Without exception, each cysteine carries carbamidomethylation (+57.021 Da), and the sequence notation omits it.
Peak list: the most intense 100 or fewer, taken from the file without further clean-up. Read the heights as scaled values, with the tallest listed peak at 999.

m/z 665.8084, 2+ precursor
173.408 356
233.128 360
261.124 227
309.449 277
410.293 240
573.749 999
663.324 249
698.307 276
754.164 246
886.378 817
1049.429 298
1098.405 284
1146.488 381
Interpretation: IAPYGMDTYGSR
P(correct): 90%
Other contenders: none in contention
PTMs: none; Elemental formula: C58H87N15O19S; Monoisotopic mass: 1329.6023 Da; Precursor mass error: -0.1 ppm; Matched intensity: 67%; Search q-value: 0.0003; Source protein: Carbon monoxide dehydrogenase large chain (cutL1, A0A0D8FW69); Species: Ferrimicrobium acidiphilum; Neutral mass: 1329.602 Da; Termini: one end was not made by the enzyme; Order not shown by the fragments: I1-A2, G5-M6, D7-R12
Peaks accounted for: 698.307 y_6; 886.378 y_8; 1049.429 y_9; 1146.488 y_10; 573.749 y_10^2+; 233.128 internal PY-CO; 261.124 internal PY

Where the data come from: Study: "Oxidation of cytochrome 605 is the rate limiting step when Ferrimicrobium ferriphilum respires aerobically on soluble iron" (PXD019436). In terms of species, the sample is from Ferrimicrobium acidiphilum DSM 19497. The sample: strain: DSM 19497; material: cells. enzyme=trypsin. MS2 spectra: HCD, acquired on Orbitrap Fusion.